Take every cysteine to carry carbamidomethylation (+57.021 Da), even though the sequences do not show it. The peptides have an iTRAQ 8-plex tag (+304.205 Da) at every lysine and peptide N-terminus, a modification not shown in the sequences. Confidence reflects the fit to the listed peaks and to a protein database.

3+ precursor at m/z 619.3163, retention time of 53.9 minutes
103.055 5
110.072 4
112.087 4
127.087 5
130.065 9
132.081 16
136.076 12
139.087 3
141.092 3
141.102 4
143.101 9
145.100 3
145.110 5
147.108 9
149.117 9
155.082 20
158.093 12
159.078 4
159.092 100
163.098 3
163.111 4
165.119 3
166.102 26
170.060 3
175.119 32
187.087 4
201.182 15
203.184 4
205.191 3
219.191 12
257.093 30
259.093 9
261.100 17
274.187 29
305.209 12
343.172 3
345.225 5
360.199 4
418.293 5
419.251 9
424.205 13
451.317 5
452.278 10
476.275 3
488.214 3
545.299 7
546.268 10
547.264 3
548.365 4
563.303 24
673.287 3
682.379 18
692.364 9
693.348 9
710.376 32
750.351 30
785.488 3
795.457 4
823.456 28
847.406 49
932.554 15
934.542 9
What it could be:
  NGSFLWPGFGENAR - 0.99
Calculated mass: 1854.9320 Da
Precursor error: -2.6 ppm
Bonds covered: 10 of 13
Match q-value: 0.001
Protein match: phosphoenolpyruvate carboxykinase (GTP) (A0A499PP01)
Location: 532-545
Measured neutral mass: 1854.927 Da
Peaks accounted for:
103.055 5 none
110.072 4 none
112.087 4 Imm-R-NH3
127.087 5 int. PG-CO
130.065 9 none
132.081 16 none
136.076 12 none
139.087 3 none
141.092 3 none
141.102 4 none
143.101 9 none
145.100 3 none
145.110 5 none
147.108 9 none
149.117 9 none
155.082 20 int. PG
158.093 12 y1-NH3
159.078 4 none
159.092 100 Imm-W
163.098 3 none
163.111 4 none
165.119 3 none
166.102 26 none
170.060 3 none
175.119 32 y1
187.087 4 none
201.182 15 none
203.184 4 none
205.191 3 none
219.191 12 none
257.093 30 none
259.093 9 none
261.100 17 none
274.187 29 none
305.209 12 none
343.172 3 y3-NH3
345.225 5 none
360.199 4 y3
418.293 5 none
419.251 9 b1
424.205 13 y8++
451.317 5 none
452.278 10 none
476.275 3 b2
488.214 3 int. PGFGE
545.299 7 b3-H2O
546.268 10 y5
547.264 3 none
548.365 4 none
563.303 24 b3
673.287 3 none
682.379 18 a4
692.364 9 b4-H2O
693.348 9 b4-NH3
710.376 32 b4
750.351 30 y7
785.488 3 none
795.457 4 none
823.456 28 b5
847.406 49 y8
932.554 15 none
934.542 9 none

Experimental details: Cleaved with trypsin. Analysis was carried out on Q Exactive.